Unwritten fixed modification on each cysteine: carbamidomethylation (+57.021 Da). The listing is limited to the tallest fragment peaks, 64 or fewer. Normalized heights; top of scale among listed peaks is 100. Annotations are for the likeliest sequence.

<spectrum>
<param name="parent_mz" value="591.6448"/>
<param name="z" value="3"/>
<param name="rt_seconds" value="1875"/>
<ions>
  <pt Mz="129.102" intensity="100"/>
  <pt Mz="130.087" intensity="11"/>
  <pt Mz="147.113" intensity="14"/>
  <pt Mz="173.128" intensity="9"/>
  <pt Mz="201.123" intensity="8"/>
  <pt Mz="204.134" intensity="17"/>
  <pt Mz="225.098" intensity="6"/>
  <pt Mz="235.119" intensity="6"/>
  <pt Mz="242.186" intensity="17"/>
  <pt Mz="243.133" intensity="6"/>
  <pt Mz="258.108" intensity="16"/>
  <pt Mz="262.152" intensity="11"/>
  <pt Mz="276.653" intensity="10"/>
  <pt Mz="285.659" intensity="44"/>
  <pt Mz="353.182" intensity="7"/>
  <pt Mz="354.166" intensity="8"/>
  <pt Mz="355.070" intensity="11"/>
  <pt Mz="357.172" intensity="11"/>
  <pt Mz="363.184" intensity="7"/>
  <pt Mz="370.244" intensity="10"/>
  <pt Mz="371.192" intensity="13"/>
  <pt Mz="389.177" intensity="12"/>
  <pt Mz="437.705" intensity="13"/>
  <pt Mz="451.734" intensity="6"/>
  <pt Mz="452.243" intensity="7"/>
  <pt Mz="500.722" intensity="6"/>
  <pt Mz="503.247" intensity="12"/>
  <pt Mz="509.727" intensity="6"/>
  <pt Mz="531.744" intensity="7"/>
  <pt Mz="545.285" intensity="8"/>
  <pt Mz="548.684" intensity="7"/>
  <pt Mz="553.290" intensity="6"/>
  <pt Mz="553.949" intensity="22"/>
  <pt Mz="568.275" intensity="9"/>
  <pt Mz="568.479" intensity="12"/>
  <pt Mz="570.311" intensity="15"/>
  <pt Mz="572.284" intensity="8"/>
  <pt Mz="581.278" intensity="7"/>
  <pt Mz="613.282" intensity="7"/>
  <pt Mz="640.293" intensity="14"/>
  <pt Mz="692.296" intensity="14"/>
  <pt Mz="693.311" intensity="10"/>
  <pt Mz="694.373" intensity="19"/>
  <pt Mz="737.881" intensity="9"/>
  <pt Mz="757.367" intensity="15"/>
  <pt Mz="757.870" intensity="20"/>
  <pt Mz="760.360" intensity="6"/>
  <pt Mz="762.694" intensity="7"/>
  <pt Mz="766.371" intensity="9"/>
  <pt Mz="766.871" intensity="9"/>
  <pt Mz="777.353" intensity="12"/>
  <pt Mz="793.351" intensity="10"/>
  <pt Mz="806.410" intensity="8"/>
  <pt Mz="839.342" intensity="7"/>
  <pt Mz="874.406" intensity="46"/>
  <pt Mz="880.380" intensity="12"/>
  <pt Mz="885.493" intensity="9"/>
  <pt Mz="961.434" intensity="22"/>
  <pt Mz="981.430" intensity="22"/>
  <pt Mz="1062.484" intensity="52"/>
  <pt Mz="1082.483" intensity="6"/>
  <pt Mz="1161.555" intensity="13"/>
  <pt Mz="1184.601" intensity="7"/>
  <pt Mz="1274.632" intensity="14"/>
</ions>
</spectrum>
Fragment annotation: 147.113: y1 +K, 363.184: y3 +TD, 640.293: y5 +NY, 777.353: y6 +H, 389.177: y6(2+), 874.406: y7 +P, 437.705: y7(2+), 961.434: y8 +S, 1062.484: y9 +T, 531.744: y9(2+), 1161.555: y10 +V, 581.278: y10(2+), 1274.632: y11 +L, 766.371: y13(2+) +QE, 553.949: y14(3+) +K, 242.186: b2 +LK, 370.244: b3 +Q, 129.102: y1-H2O, 130.087: y1-NH3, 757.367: y13-H2O(2+), 353.182: int(QEL-H2O), 371.192: int(QEL), 757.870: y13-H2O(2+) iso1, 766.871: y13(2+) iso1
Top hit: LKQELVTSPHNYTDK
Confidence: almost certain
Modified residues: none
Elemental formula: C78H125N21O26
Calculated monoisotopic mass: 1771.9105 Da
Mass error: +1.2 ppm
Matched intensity: 53%
Protein match: Uncharacterized protein C14orf93 (C14orf93, Q9H972)
Residues: 344-358
Order not fixed by the main ion series: N11-Y12, T13-D14
Probably mixed in: VTTSTWEDSR, 2+, precursor 591.28. Ions: 201.123: b2, 262.152: y2, 692.296: y5, 793.351: y6, 880.380: y7, 981.430: y8

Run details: Origin (species): Homo sapiens. Recorded for this sample: strain: U2OS; treatment: hydroxyurea; time: 24 h; extract: His10-SUMO-2 conjugate purification (denaturing). enzyme=trypsin. These are HCD spectra.